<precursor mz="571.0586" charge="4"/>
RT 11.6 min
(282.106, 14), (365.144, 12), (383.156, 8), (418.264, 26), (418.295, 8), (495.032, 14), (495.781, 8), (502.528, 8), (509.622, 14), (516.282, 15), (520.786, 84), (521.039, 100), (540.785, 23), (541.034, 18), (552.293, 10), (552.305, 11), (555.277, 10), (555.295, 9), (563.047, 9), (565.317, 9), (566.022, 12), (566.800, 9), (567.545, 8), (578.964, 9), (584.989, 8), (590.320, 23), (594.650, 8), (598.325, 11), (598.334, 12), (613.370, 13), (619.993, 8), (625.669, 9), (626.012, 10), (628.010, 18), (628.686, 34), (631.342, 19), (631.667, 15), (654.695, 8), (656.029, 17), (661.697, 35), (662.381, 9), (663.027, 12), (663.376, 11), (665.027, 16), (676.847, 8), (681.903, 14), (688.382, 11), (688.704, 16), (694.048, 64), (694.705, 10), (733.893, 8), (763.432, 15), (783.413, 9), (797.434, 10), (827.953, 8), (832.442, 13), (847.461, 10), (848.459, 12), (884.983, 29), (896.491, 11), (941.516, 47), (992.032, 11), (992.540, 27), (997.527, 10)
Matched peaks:
* 282.11 = b3-NH3
* 383.16 = b4-NH3
* 418.26 = y4
* 520.79 = y18++++
* 521.04 = y18++++ 13C
* 552.31 = y14+++
* 555.28 = int(PTLNE)
* 566.80 = parent-NH3++++
* 590.32 = y15+++
* 613.37 = y11++
* 628.01 = y16+++
* 661.70 = y17+++
* 681.90 = y12++
* 694.05 = y18+++
* 763.43 = y13++
* 827.95 = y14++
* 884.98 = y15++
* 941.52 = y16++
* 992.03 = y17++
* 992.54 = y17++ 13C
ID: SNPTLNEYHTRAKTHLKTLG - 90%
PTMs: none | Formula: C99H161N31O31 | Monoisotopic mass: 2280.1975 Da | Bond coverage: 9 of 19 | Protein match: Apolipoprotein A-I (Apoa1, Q00623) | Taxon: Mus musculus | Measured neutral mass: 2280.205 Da

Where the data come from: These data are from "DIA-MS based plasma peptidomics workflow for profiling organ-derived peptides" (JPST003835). The sample was prepared from Mus musculus. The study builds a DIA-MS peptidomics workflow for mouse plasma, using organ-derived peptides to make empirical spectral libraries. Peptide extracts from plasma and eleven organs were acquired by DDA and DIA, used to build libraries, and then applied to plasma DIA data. Conditions of this sample: material: kidney; extract: endogenous peptide extract. No protease was used to prepare these peptides. The experiment used timsTOF HT as its mass spectrometer.